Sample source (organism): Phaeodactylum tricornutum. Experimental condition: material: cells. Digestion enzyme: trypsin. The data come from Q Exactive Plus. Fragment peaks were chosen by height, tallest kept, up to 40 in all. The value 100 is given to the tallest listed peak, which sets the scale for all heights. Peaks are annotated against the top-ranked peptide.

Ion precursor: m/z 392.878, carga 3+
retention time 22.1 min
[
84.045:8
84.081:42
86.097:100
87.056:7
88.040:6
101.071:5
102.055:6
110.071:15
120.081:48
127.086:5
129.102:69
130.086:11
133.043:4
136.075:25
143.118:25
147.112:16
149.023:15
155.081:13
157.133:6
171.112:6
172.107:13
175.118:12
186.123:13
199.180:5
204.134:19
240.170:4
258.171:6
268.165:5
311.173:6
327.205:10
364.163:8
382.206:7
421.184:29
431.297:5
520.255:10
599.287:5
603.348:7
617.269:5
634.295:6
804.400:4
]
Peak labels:
m/z 147.112: y1 +K
m/z 204.134: y2 +G
m/z 364.163: y3 +C(cam)
m/z 421.184: y4 +G
m/z 520.255: y5 +V
m/z 634.295: y6 +N
m/z 804.400: y8 +GI
m/z 129.102: y1-H2O
m/z 130.086: y1-NH3
m/z 186.123: y2-H2O
m/z 617.269: y6-NH3
m/z 127.086: int. PG-CO
m/z 143.118: int. GI-CO
m/z 155.081: int. PG
m/z 171.112: int. GI
m/z 268.165: int. PGI
m/z 382.206: int. PGIN
m/z 84.081: imm(K-NH3)
m/z 86.097: imm(L/I)
m/z 87.056: imm(N)
m/z 120.081: imm(F)
m/z 133.043: imm(C(cam))
What it could be: {"FKPGINVGC(cam)GK": "99%"}
Molecular formula: C52H85N15O14S
Calculated mass: 1175.6121 Da
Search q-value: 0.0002
Protein's organism: Phaeodactylum tricornutum
Measured neutral mass: 1175.612 Da